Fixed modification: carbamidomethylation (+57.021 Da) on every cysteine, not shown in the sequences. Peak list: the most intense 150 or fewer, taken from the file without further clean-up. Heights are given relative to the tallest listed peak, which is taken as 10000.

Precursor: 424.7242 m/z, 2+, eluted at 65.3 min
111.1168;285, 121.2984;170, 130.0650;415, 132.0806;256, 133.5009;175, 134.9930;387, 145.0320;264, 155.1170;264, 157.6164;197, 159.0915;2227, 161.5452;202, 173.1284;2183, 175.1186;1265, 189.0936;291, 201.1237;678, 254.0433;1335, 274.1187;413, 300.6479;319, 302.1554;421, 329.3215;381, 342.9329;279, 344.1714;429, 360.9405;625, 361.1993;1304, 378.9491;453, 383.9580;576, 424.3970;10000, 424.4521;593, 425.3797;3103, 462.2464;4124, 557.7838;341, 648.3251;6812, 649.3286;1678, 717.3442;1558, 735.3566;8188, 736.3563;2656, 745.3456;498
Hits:
* LSWTWR (99%)
Share of listed intensity explained: 61%
Bonds covered: 5 of 5
Source protein: Sialic acid-binding Ig-like lectin 7 (SIGLEC7, Q9Y286)
Location: 286-291
Organism: Homo sapiens
Observed mass: 847.434 Da
Assignments: y_5 at 735.36 | y_4 at 648.33 | y_3 at 462.25 | y_5 13C at 736.36 | imm(W) at 159.09 | a_2 at 173.13 | y_4 13C at 649.33 | y_5-H2O at 717.34 | y_2 at 361.20 | y_1 at 175.12 | b_2 at 201.12 | y_2-NH3 at 344.17 | internal-SW at 274.12

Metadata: Species: Homo sapiens. Digest: trypsin. The fragmentation method was HCD.